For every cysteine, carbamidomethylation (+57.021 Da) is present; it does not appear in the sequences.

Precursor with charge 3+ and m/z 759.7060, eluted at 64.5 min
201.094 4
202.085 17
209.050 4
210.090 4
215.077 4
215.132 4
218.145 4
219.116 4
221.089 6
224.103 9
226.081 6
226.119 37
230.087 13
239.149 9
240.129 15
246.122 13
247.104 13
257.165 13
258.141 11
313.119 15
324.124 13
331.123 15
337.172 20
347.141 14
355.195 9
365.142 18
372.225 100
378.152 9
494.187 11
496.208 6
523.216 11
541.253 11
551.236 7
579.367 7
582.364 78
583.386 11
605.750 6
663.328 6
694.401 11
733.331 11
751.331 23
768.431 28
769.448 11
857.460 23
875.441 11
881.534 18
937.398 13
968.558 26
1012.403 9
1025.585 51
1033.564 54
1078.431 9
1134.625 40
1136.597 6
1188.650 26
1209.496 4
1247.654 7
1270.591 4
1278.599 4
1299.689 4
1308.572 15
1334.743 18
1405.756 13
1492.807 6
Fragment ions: 579.367 is y4, 694.401 is y5, 1033.564 is y8, 1134.625 is y9, 1334.743 is y11, 1405.756 is y12, 1492.807 is y13, 875.441 is y16^2, 202.085 is b2, 365.142 is b3, 347.141 is b3-H2O, 1012.403 is b10-H2O
Assignment: NSYYGAESASITPLEDLYKR (0.99)
Modifications: none
Molecular formula: C101H153N25O35
Backbone bonds with an ion: 10 of 19
Precursor neutral mass: 2276.096 Da
Stretches of unproven order: N1-S2, G5-E7, S10-I11, P13-E15, L17-R20

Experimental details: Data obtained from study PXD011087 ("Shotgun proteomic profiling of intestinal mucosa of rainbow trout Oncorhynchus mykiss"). The sample was prepared from Oncorhynchus mykiss. The digesting enzyme was trypsin. Which instrument? TripleTOF 5600.